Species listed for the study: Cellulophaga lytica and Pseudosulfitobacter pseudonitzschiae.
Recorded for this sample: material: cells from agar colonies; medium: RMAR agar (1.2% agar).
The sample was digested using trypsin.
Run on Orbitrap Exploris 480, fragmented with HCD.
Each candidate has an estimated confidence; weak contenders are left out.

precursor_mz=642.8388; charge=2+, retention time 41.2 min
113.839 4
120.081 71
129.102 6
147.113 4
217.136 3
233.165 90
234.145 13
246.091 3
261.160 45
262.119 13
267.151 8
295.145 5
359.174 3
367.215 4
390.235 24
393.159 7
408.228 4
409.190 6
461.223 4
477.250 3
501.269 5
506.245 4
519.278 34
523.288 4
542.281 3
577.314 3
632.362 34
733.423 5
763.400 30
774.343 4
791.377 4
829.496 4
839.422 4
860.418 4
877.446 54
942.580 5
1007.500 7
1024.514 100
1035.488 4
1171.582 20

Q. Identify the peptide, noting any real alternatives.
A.
* LFFNMIEGVSK [99%]

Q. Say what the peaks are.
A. Imm-F = 120.081 | y1-H2O = 129.102 | y1 = 147.113 | a2 = 233.165 | y2 = 234.145 | internal NM = 246.091 | b2 = 261.160 | internal FN = 262.119 | internal FF-CO = 267.151 | internal FF = 295.145 | internal NMI = 359.174 | y4 = 390.235 | internal FNM = 393.159 | b3 = 408.228 | internal FFN = 409.190 | y5-H2O = 501.269 | internal FNMI = 506.245 | y5 = 519.278 | y6 = 632.362 | y7 = 763.400 | y8-NH3 = 860.418 | y8 = 877.446 | y9 = 1024.514 | y10 = 1171.582

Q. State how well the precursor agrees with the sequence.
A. That is an error of +3.6 ppm, since the calculated m/z is 642.8365.

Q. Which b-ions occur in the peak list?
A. b2 and b3.

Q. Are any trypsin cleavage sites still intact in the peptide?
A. Zero missed sites.